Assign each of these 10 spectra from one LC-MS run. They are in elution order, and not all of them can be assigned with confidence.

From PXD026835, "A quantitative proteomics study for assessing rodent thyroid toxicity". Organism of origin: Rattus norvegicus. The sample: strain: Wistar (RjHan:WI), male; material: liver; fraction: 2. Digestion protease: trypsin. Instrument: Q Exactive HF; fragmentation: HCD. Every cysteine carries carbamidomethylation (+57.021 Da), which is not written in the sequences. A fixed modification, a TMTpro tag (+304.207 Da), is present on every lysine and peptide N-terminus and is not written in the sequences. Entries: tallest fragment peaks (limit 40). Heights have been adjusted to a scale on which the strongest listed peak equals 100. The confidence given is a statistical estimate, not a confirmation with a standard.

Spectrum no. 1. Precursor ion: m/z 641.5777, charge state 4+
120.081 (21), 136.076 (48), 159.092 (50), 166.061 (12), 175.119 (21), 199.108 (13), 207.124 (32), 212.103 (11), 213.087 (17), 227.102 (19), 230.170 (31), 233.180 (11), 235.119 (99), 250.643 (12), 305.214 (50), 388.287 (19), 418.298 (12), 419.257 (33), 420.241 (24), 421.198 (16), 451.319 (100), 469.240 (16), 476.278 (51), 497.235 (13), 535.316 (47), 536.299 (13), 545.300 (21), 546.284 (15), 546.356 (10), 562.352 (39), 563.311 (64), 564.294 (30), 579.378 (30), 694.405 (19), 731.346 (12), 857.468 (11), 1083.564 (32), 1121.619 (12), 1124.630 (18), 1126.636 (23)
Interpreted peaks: 451.319 = y1 +K | 579.378 = y2 +Q | 694.405 = y3 +D | 857.468 = y4 +Y | 1083.564 = y6 +PE | 419.257 = b1 +N | 476.278 = b2 +G | 563.311 = b3 +S | 562.352 = y2-17 | 545.300 = b3-18 | 546.284 = b3-17 | 535.316 = a3 | 199.108 = internal PE-28 | 207.124 = internal PH-28 | 213.087 = internal PN[+0.9840] | 227.102 = internal PE | 235.119 = internal PH | 421.198 = internal PHW | 497.235 = internal PN[+0.9840]GGGL | 136.076 = Imm-Y | 159.092 = Imm-W | 305.214 = whole tag
Putative IDs:
1. NGSPN[+0.9840]GGGLPHWPEYDQK selected as M+1 - 90%
Explained intensity: 73%; Measured neutral mass: 2562.282 Da (M+1 peak); Stretches of unproven order: P4-W12, P13-E14

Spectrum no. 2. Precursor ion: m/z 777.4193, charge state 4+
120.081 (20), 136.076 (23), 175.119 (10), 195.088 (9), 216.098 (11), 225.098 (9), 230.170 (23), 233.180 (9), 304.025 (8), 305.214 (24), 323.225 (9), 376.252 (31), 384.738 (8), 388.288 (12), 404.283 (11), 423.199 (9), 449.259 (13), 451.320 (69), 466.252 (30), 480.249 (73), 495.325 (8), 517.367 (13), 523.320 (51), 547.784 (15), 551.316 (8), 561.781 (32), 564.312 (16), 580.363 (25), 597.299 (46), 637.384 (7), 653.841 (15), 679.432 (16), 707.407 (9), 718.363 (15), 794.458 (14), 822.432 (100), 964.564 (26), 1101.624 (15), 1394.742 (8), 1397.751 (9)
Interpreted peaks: 451.320 = y1 +K | 580.363 = y2 +E | 679.432 = y3 +V | 794.458 = y4 +D | 964.564 = y6 +GL | 1101.624 = y7 +H | 551.316 = y7^2 | 376.252 = b1 +A | 523.320 = b2 +F | 707.407 = b4 +PS | 822.432 = b5 +D | 480.249 = b6^2 +H | 561.781 = b7^2 +Y | 597.299 = b8^2 +A | 653.841 = b9^2 +I | 718.363 = b10^2 +E | 495.325 = a2 | 195.088 = internal HG | 216.098 = internal SQ | 423.199 = internal HGLD | 120.081 = Imm-F | 136.076 = Imm-Y | 305.214 = whole tag
Putative IDs:
1. AFPSDHYAIESQIQLHGLDVEK selected as M+1 - 99%
Explained intensity: 75%; Measured neutral mass: 3105.648 Da (M+1 peak); Stretches of unproven order: P3-S4, S11-L15, G17-L18

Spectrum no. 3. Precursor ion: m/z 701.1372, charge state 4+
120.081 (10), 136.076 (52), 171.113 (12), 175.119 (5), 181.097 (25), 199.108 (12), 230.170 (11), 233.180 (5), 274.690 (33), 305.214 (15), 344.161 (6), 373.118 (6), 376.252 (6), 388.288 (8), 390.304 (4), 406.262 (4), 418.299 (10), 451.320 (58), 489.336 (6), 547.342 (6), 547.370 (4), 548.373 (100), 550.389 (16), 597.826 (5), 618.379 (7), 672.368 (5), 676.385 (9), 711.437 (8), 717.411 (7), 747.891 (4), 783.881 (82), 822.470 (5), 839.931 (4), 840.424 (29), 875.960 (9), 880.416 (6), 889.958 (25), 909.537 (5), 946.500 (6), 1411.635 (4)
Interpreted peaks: 451.320 = y1 +K | 548.373 = y2 +P | 274.690 = y2^2 | 711.437 = y3 +Y | 909.537 = y5 +PT | 418.299 = b1 +I | 547.342 = b2 +E | 676.385 = b3 +E | 597.826 = b7^2 | 783.881 = b10^2 +PCD | 840.424 = b11^2 +I | 889.958 = b12^2 +V | 946.500 = b13^2 +I | 390.304 = a1 | 171.113 = internal PT-28 | 181.097 = internal PT-18 | 199.108 = internal PT | 373.118 = internal PCD | 120.081 = Imm-F | 136.076 = Imm-Y | 305.214 = whole tag
Putative IDs:
1. IEEFQSRPCDIVIPTYPK selected as M+1 - 99%
Explained intensity: 81%; Measured neutral mass: 2800.520 Da (M+1 peak); Stretches of unproven order: F4-R7, P8-D10, P14-T15

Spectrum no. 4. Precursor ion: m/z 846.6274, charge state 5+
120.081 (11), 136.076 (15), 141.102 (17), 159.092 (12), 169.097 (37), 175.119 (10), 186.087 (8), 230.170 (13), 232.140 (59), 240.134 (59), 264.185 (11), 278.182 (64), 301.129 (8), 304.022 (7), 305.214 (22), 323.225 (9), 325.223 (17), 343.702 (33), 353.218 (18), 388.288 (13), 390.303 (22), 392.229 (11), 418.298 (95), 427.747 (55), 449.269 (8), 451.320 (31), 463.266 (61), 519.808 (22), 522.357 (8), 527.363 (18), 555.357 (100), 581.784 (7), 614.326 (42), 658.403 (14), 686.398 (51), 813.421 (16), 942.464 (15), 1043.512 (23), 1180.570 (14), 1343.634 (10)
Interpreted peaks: 175.119 = y1 +R | 232.140 = y2 +G | 614.326 = y6 | 813.421 = y8 +AQ | 942.464 = y9 +E | 1043.512 = y10 +T | 1180.570 = y11 +H | 1343.634 = y12 +Y | 418.298 = b1 +I | 555.357 = b2 +H | 278.182 = b2^2 | 686.398 = b3 +M | 343.702 = b3^2 | 392.229 = b4^2 +P | 427.747 = b5^2 +A | 463.266 = b6^2 +A | 519.808 = b7^2 +L | 581.784 = y11-18^2 | 390.303 = a1 | 527.363 = a2 | 658.403 = a3 | 141.102 = internal PA-28 | 169.097 = internal PA | 186.087 = internal AN | 240.134 = internal PAA | 301.129 = internal NW | 353.218 = internal PAAL | 136.076 = Imm-Y | 159.092 = Imm-W | 305.214 = whole tag
Putative IDs:
1. IHMPAALVANLCDDKYNWYYHTEAQPGLDGR selected as M+2 - 95%
Explained intensity: 88%; Measured neutral mass: 4228.101 Da (M+2 peak); Stretches of unproven order: V8-Y19, A24-Q25, P26-D29

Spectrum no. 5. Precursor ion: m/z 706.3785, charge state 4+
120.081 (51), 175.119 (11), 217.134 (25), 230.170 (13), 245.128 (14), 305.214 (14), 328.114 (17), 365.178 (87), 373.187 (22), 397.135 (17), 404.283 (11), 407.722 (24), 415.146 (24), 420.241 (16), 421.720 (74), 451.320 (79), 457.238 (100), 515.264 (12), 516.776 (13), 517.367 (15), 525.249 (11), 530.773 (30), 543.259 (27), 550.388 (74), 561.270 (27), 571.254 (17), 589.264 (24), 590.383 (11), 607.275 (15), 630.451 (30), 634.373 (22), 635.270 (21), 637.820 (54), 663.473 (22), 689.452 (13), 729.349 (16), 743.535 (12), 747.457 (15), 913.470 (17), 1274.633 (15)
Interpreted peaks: 451.320 = y1 +K | 550.388 = y2 +V | 663.473 = y3 +I | 420.241 = b1 +D | 729.349 = b4 +HGD | 365.178 = b4^2 | 421.720 = b5^2 +L | 913.470 = b6 +A | 457.238 = b6^2 | 530.773 = b7^2 +F | 1274.633 = b9 +VD | 637.820 = b9^2 | 217.134 = internal PF-28 | 245.128 = internal PF | 328.114 = internal PN[+0.9840]D | 373.187 = internal PFQ | 415.146 = internal PN[+0.9840]DS | 120.081 = Imm-F | 305.214 = whole tag
Putative IDs:
1. DHGDLAFVDVPN[+0.9840]DSPFQIVK - 60%
2. DHGDLAFVDVPNDSPFQIVK selected as M+1 - 15%
3. DHGDLAFVDVPNDSPFQ[+0.9840]IVK - 15%
Measured neutral mass: 2821.485 Da

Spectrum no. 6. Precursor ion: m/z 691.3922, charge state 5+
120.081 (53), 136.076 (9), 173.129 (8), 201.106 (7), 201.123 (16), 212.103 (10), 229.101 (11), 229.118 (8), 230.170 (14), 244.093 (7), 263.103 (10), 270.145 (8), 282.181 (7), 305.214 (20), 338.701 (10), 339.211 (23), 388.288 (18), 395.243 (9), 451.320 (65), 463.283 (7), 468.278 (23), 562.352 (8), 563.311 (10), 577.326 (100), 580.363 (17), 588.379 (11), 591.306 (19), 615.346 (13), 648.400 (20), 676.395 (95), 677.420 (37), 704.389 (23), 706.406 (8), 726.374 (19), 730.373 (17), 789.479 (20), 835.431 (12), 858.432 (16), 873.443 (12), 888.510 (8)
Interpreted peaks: 451.320 = y1 +K | 580.363 = y2 +E | 677.420 = y3 +P | 339.211 = y3^2 | 888.510 = y5 +PN | 463.283 = b2 +GT | 577.326 = b3 +N | 676.395 = b4 +V | 789.479 = b5 +I | 562.352 = y2-18 | 648.400 = a4 | 173.129 = internal SL-28 | 201.123 = internal SL | 212.103 = internal PN | 120.081 = Imm-F | 305.214 = whole tag
Putative IDs:
1. GTNVIVSLSSILHDDKEFPNPEK selected as M+1 - 90%
Explained intensity: 63%; Measured neutral mass: 3451.925 Da (M+1 peak); Stretches of unproven order: G1-T2, V6-F18, P19-N20

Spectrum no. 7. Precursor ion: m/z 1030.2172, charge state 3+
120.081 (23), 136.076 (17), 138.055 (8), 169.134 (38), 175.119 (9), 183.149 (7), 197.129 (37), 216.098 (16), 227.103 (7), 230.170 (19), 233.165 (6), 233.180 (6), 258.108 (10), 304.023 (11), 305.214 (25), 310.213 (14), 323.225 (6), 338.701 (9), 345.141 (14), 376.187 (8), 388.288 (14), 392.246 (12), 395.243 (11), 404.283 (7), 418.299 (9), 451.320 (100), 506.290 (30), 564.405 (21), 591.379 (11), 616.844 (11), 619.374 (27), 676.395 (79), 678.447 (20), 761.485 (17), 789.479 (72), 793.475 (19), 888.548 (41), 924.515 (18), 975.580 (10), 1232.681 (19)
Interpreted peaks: 451.320 = y1 +K | 564.405 = y2 +I | 678.447 = y3 +N | 793.475 = y4 +D | 924.515 = y5 +M | 392.246 = b1 +S | 506.290 = b2 +N | 619.374 = b3 +I | 676.395 = b4 +G | 789.479 = b5 +I | 888.548 = b6 +V | 975.580 = b7 +S | 1232.681 = b9 +QE | 591.379 = a3 | 761.485 = a5 | 169.134 = internal PV-28 | 197.129 = internal PV | 216.098 = internal SQ | 227.103 = internal EP | 258.108 = internal QE | 310.213 = internal PVL | 345.141 = internal SQE | 376.187 = internal LFD | 120.081 = Imm-F | 305.214 = whole tag
Putative IDs:
1. SNIGIVSQEPVLFDCSIMDNIK selected as M+1 - 99%
Explained intensity: 82%; Measured neutral mass: 3087.630 Da (M+1 peak); Stretches of unproven order: Q8-E9, P10-I17

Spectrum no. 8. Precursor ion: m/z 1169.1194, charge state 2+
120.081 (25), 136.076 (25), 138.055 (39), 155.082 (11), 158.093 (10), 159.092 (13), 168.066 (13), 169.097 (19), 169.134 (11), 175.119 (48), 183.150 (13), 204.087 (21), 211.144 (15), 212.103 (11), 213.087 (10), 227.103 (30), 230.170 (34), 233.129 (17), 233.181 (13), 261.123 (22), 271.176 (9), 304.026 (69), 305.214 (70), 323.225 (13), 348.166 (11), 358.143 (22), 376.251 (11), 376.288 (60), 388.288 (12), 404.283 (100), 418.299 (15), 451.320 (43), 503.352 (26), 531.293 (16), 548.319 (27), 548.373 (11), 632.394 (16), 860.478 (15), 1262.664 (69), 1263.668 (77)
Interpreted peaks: 175.119 = y1 +R | 548.319 = y4 +PYL | 1262.664 = y10 | 404.283 = b1 +V | 503.352 = b2 +V | 632.394 = b3 +E | 860.478 = b5 +NN | 158.093 = y1-17 | 271.176 = y2-17 | 531.293 = y4-17 | 376.288 = a1 | 358.143 = internal PEM | 136.076 = Imm-Y | 305.214 = whole tag | 1263.668 = y10 13C
Putative IDs:
1. VVENNVDPEMMLLPYLR selected as M+1 - 90%
Explained intensity: 54%; Measured neutral mass: 2336.224 Da (M+1 peak); Stretches of unproven order: V6-D7, P8-L13, P14-L16

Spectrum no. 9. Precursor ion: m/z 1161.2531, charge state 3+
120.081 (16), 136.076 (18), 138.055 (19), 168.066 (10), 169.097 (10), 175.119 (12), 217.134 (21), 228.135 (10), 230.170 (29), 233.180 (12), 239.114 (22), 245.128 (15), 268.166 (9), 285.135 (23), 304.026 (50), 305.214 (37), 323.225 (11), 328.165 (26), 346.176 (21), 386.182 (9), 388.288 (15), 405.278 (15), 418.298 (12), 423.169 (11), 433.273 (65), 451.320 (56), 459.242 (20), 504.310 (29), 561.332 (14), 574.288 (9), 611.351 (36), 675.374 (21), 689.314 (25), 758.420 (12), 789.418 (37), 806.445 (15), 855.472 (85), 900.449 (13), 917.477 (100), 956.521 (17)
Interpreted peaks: 451.320 = y1 +K | 611.351 = y2 +C | 758.420 = y3 +F | 855.472 = y4 +P | 956.521 = y5 +T | 433.273 = b1 +Q | 504.310 = b2 +A | 561.332 = b3 +G | 675.374 = b4 +N | 789.418 = b5 +N | 917.477 = b6 +Q | 900.449 = b6-17 | 405.278 = a1 | 217.134 = internal PF-28 | 228.135 = internal VQ | 239.114 = internal HT | 245.128 = internal PF | 285.135 = internal FH | 328.165 = internal PFT-18 | 346.176 = internal PFT | 386.182 = internal FHT | 423.169 = internal QYM | 574.288 = internal PFTLD | 689.314 = internal PFTLDD | 120.081 = Imm-F | 136.076 = Imm-Y | 305.214 = whole tag
Putative IDs:
1. QAGNNQPFTLDDVQYMIFHTPFCK selected as M+2 - 90%
Explained intensity: 77%; Measured neutral mass: 3480.737 Da (M+2 peak); Stretches of unproven order: P7-H19

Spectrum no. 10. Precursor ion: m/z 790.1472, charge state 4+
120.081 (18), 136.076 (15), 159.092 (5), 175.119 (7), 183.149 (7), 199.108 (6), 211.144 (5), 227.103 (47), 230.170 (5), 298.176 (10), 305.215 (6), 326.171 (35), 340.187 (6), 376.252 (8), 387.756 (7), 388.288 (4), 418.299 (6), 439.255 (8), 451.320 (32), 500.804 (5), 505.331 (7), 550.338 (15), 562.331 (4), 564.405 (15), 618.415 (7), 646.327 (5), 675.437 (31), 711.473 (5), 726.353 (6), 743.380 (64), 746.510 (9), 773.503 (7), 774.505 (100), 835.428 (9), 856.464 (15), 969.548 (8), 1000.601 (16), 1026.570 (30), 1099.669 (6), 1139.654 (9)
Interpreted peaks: 451.320 = y1 +K | 564.405 = y2 +I | 711.473 = y3 +F | 376.252 = b1 +A | 562.331 = b2 +W | 835.428 = b5 +GSE | 120.081 = Imm-F | 136.076 = Imm-Y | 159.092 = Imm-W | 305.215 = whole tag
Putative IDs:
1. AWGSEM[+15.9949]NCDTNPLEAGLDYFIK selected as M+2 - 60%
Measured neutral mass: 3156.560 Da (M+2 peak)